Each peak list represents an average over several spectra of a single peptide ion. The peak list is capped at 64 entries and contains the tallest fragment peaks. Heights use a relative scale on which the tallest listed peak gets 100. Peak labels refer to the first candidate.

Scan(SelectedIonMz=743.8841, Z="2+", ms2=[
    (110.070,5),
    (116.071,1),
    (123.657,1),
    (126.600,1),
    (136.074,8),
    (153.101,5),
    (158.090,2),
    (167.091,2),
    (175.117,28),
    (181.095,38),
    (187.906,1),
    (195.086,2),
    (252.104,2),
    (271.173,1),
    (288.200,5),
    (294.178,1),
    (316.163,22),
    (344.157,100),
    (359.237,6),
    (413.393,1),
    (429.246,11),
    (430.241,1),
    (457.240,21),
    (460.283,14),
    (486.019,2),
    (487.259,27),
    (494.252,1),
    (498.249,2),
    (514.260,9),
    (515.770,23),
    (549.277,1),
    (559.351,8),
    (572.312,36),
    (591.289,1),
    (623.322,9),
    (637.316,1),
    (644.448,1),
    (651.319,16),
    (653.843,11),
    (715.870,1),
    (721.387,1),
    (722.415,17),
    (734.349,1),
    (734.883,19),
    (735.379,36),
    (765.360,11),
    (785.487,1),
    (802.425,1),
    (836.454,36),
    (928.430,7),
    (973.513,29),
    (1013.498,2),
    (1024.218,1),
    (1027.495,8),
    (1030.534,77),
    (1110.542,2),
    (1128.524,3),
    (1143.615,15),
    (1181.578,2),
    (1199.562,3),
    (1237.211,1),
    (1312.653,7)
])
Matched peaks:
175.117 → y1
802.425 → y6
1030.534 → y8
515.770 → y8²⁺
1143.615 → y9
572.312 → y9²⁺
1312.653 → b11
158.090 → y1-NH3
1013.498 → y8-NH3
734.883 → precursor-H2O²⁺
735.379 → precursor-NH3²⁺
What it could be:
1. DDLLDLGEERRR [0.90]
Modified residues: none | Formula: C60H103N21O23 | Source protein: Intraflagellar transport protein 43 homolog (Ift43, Q9DA69) | Order taken from the database: D1-L3, D5-L6, G7-R11

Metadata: Organism of origin: Mus musculus. The technique used to fragment the peptides was HCD.